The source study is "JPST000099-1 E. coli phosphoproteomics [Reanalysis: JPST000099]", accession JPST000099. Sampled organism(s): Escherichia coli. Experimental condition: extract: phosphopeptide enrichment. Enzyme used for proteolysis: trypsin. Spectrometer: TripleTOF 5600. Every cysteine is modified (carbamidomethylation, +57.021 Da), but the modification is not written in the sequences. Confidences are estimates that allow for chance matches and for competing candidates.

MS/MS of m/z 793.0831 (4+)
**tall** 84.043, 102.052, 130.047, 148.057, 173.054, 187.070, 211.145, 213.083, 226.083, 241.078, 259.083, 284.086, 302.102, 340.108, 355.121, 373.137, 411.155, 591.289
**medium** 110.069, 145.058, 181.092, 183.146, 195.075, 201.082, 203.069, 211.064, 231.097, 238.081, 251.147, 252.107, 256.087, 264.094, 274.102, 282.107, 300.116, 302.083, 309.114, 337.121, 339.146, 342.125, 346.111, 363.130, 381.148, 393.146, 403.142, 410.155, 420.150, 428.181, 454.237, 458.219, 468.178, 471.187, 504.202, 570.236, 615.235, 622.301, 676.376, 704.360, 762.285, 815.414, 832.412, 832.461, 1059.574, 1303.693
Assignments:
mz,ion
302.102,b3
173.054,b2
373.137,b4
355.121,b4-H2O
284.086,b3-H2O
762.285,y7
274.102,a3
110.069,Imm-H
First choice: DGEAMPIENHLQLNDETEENQPDSGEEE [weak, 60%]; else something else [weak, 40%]
Precursor neutral mass: 3168.303 Da